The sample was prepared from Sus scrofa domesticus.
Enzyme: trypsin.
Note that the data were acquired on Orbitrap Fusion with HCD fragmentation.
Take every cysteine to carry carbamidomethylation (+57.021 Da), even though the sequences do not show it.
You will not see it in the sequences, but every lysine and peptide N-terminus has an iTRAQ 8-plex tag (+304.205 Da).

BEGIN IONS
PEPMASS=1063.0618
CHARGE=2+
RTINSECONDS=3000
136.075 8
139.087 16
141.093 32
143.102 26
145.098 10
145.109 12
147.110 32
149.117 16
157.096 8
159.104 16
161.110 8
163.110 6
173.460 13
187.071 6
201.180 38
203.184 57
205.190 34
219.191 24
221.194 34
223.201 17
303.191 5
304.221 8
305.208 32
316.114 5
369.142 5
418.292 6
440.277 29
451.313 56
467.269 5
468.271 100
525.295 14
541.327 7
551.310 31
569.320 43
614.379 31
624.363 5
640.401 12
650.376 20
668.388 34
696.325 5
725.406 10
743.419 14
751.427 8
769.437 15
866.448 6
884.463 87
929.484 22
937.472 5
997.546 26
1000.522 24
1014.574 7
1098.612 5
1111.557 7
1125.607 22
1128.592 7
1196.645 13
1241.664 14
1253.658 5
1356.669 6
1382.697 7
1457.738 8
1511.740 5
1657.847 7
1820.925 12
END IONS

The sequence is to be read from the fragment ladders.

At charge 2+, a precursor m/z of 1063.0618 gives a neutral mass of 2124.109 Da.

y series, C-terminal end first, starting from the mass of water plus a proton (19.018):
y1 451.313: +432.295 = K(+304.21)
y2 614.379: +163.066 = Y
y3 743.419: +129.040 = E
y? 929.484: +186.065 = a mass that would fit W, or A + D, or E + G
y? 1000.522: +71.038 = A
y? 1128.592: +128.070 = Q
y? 1241.664: +113.072 = L/I
y? 1457.738: +216.074 = a mass that would fit D + T, or E + S
y? 1657.847: +200.109 = a mass that would fit L/I + S, or T + V
Interval from the last y ion to the full peptide (MH+): 467.27 = Y with the terminal +304.21

b series (read from the N-terminus; start 1.007, a proton):
b1 468.271: +467.264 = Y with the terminal +304.21
b2 569.320: +101.049 = T
b3 668.388: +99.068 = V
b4 769.437: +101.049 = T
b5 884.463: +115.026 = D
b6 997.546: +113.083 = L/I
b7 1125.607: +128.061 = Q
b8 1196.645: +71.038 = A
b9 1253.658: +57.013 = G
b10 1382.697: +129.039 = E
b11 1511.740: +129.043 = E
From: last b ion; to: whole peptide (MH+ - H2O); difference: 595.37 = a mass that would fit K(+304.21) + Y

Spectrum assigned to YTVTDLQAGEEYK (calc. 2124.120 Da). The masses do not tell L from I, so that choice is not read from the ladders.

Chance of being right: 0.99
Explained peaks: y1 (451.313), y2 (614.379), y3 (743.419), y5 (929.484), y6 (1000.522), y7 (1128.592), y8 (1241.664), y9 (1356.669), y10 (1457.738), y12 (1657.847), b1 (468.271), b2 (569.320), b3 (668.388), b4 (769.437), b5 (884.463), b6 (997.546), b7 (1125.607), b8 (1196.645), b9 (1253.658), b10 (1382.697), b11 (1511.740), y3-H2O (725.406), y7-NH3 (1111.557), b2-H2O (551.310), b3-H2O (650.376), b4-H2O (751.427), b5-H2O (866.448), a1 (440.277), a2 (541.327), a3 (640.401), internal GE (187.071), internal GEE (316.114), imm Y (136.075)